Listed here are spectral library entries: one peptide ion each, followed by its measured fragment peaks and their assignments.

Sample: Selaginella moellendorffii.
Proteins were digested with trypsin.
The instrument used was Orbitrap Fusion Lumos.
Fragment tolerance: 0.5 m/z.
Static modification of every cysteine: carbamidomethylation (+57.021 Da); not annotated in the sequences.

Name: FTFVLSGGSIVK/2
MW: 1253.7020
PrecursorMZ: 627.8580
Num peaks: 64
379.49 6
467.51 6 a4
503.70 14
529.17 9
532.58 7
535.40 7
536.09 10
537.31 9
542.26 11
560.46 12 y6
562.62 7
569.34 14
583.26 7
590.44 12 b5-H2O
592.26 12
600.68 9
603.31 13
604.06 6
605.77 9
608.37 10 b5
609.53 27
610.31 36
611.24 9
612.65 14
614.80 25
615.71 39
616.47 21
617.23 19
618.49 61
619.34 100 parent-H2O 2+
620.98 11
647.50 20 y7
668.64 11
670.35 11
680.17 6
682.96 6
690.58 9
711.22 14
712.11 8
720.35 11
724.10 7
733.99 10
742.58 6 y8-H2O
753.48 7
756.55 7
760.66 22 y8
762.96 14
769.80 6
782.90 12
785.04 7
788.51 12
794.09 7
804.23 6
811.42 6
853.05 9
853.98 13
858.65 6
859.80 11 y9
862.02 10
907.59 6
952.85 8
1006.98 19
1007.86 7
1090.69 6
Match confidence: confident, 98%

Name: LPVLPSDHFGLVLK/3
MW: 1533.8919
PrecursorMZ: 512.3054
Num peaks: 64
310.30 3
322.20 2
415.33 3
430.08 7
433.06 2
434.46 2
445.69 3
447.51 3
464.49 4
466.37 3
468.86 5
474.89 84 y13 3+
475.75 5
481.35 3
482.16 2
488.03 100
488.97 2
491.73 13
492.69 4
494.48 13
495.41 5
498.12 2
499.32 3
500.09 3
500.87 9
503.10 30
503.88 18
505.59 6
506.53 3
529.50 2 y5
537.71 3
548.34 4
549.30 4
557.03 32 y10 2+
558.25 4
559.46 3
568.26 3
577.50 5
578.45 5
582.92 3
587.59 2
594.45 3
604.76 8
612.42 4
613.67 20 y11 2+
631.59 2
632.93 3
638.74 6
645.85 2
654.05 10 y12-H2O 2+
660.72 6
661.44 4
663.19 32 y12 2+
664.09 3
666.45 5
667.97 3
690.86 2
700.75 3
702.47 5
711.85 28 y13 2+
718.48 5
731.13 4
763.70 5
1112.83 4
Match confidence: fairly confident, 95%

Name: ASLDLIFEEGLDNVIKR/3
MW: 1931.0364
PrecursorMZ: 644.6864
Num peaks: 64
254.20 2 b3-H2O
315.47 2
316.23 3
387.24 6 b4
472.41 3
480.55 2
482.38 2 b5-H2O
498.73 3
500.32 5 b5
501.31 2
508.45 3
567.19 2
569.24 4
576.35 4
587.01 7
590.68 2
592.42 30 y15 3+
593.22 4
595.45 5
596.37 2
597.20 2
605.87 3
609.38 3
613.51 6 b6
614.59 2 b6 13C
621.53 8
622.46 2
624.68 3
625.44 2
626.44 8
627.32 18
628.06 4
628.75 2
633.32 9
635.76 8
636.48 3
660.66 33 y11 2+
661.47 8
662.52 2
665.66 2
717.31 61 y12 2+
718.09 9
718.89 3
727.81 2
735.49 2
744.87 3
753.45 3
754.26 4
761.17 2
773.86 29 y13 2+
774.64 7
831.37 100 y14 2+
832.23 26
833.21 2
850.87 2
887.94 96 y15 2+
888.72 41
889.57 4
911.04 2
922.48 3
931.28 27 y16 2+
932.25 9
936.47 29
937.43 12
Match confidence: confident, 99%

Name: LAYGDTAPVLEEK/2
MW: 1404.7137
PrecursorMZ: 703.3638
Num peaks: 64
276.30 2 y2
303.27 3
336.24 5
348.39 3 b3
387.29 4
405.39 7
437.30 2
490.37 3
508.35 7
518.41 8 y4
519.43 2 y4 13C
520.38 8 b5
521.45 2 b5 13C
537.01 17
597.21 3
602.64 17 y11-H2O 2+
603.57 5
611.59 100 y11 2+
612.61 3
621.55 9 b6
622.49 4 b6 13C
629.52 3
646.85 6
647.52 5
650.45 4
651.71 2
659.18 2
674.38 8 b7-H2O
675.53 5 b7-H2O 13C
677.51 2
679.78 3
685.55 9
686.53 3
691.27 3
692.52 24 b7
693.67 11 b7 13C
694.67 47 parent-H2O 2+
714.54 55 y6
715.55 14 y6 13C
785.59 25 y7
786.54 11 y7 13C
787.77 2
803.34 3
886.68 30 y8
887.72 8 y8 13C
888.73 4
889.56 3
931.81 2
983.68 5
1001.73 27 y9 or b10
1002.74 11
1040.88 2
1041.60 2 y10-NH3
1058.75 40 y10
1059.78 16 y10 13C
1072.80 3
1073.79 2
1112.77 3 b11-H2O
1130.81 8 b11
1131.80 3 b11 13C
1203.86 2 y11-H2O
1221.82 22 y11
1222.88 10 y11 13C
1259.90 3 b12
Match confidence: confident, 99%